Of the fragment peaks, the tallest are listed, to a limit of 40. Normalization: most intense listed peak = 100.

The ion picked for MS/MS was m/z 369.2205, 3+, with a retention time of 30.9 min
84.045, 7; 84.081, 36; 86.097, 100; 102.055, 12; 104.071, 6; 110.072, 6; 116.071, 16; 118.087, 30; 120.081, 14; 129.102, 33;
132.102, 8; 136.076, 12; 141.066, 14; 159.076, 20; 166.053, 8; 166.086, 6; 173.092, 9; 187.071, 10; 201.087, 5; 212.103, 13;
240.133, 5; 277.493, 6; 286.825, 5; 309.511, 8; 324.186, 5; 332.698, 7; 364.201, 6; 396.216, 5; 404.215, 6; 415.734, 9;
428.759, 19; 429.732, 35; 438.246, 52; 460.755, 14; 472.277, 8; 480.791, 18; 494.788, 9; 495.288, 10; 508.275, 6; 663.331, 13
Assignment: KELRHPNIV [0.90]
Modified residues: none
Error: -0.6 ppm
Explained intensity: 53%
Protein's organism: Homo sapiens
Marked peaks: 118.087 is y1; 332.698 is b5^2+; 438.246 is b7^2+; 494.788 is b8^2+; 240.133 is b2-H2O; 324.186 is b5-NH3^2+; 429.732 is b7-NH3^2+; 212.103 is internal PN; 84.045 is E-H2O immonium; 84.081 is K-NH3 immonium; 86.097 is L/I immonium; 102.055 is E immonium; 110.072 is H immonium; 495.288 is b8^2+ iso1

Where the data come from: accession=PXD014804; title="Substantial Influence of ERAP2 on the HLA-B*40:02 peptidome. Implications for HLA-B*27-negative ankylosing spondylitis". Organism of origin: Homo sapiens. The sample: strain: HMy2.C1R transfected with HLA-B*40:02; material: B lymphoblastoid cells; extract: HLA class I-bound peptides (W6/32 immunoaffinity, acid elution). Undigested sample; no protease applied. Tandem mass spectra were obtained on Q Exactive by means of HCD fragmentation.